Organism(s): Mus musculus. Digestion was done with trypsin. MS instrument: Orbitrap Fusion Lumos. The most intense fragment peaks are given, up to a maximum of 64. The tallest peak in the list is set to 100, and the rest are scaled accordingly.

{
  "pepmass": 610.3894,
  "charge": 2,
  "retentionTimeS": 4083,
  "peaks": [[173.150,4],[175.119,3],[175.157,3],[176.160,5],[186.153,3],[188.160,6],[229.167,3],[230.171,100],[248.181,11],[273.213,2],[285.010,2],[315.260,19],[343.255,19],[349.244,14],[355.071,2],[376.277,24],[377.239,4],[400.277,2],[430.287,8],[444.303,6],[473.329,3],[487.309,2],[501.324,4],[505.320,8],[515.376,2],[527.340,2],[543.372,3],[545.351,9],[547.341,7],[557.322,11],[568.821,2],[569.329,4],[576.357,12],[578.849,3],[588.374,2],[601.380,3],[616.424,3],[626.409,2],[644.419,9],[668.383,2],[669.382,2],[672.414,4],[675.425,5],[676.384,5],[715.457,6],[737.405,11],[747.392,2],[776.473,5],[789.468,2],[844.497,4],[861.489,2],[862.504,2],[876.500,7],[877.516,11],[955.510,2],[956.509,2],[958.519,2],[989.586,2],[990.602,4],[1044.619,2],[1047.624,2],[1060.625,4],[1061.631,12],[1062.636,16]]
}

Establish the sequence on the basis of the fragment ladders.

The 2+ precursor ion, m/z 610.3894, has neutral mass 1218.764 Da.

The y series goes from the C-terminus, and its starting value is water plus a proton (19.018):
y1 376.277: +357.259 = K(+229.16)
y2 505.320: +129.043 = E
y3 576.357: +71.037 = A
y4 675.425: +99.068 = V
y5 776.473: +101.048 = T
y6 877.516: +101.043 = T
MH+ minus the last y ion: 342.26 = L/I with the terminal +229.16

From the N-terminus, the b series, with one proton (1.007) as its origin:
b1 343.255: +342.248 = L/I with the terminal +229.16
b2 444.303: +101.048 = T
b3 545.351: +101.048 = T
b4 644.419: +99.068 = V
b5 715.457: +71.038 = A
b6 844.497: +129.040 = E
What remains between the final b ion and the whole peptide (MH+, less water)? 357.26 = K(+229.16)

Calculated mass 1218.759 Da; matched peptide (+229.16)-LTTVAEK(+229.16). The masses do not tell L from I, so that choice is not read from the ladders.

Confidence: 0.99
Peak labels: [(230.171, "intact tag"), (315.260, "a1"), (343.255, "b1"), (376.277, "y1"), (444.303, "b2"), (487.309, "y2-H2O"), (505.320, "y2"), (527.340, "b3-H2O"), (545.351, "b3"), (576.357, "y3"), (601.380, "parent-H2O++"), (616.424, "a4"), (626.409, "b4-H2O"), (644.419, "b4"), (675.425, "y4"), (715.457, "b5"), (776.473, "y5"), (844.497, "b6"), (877.516, "y6")]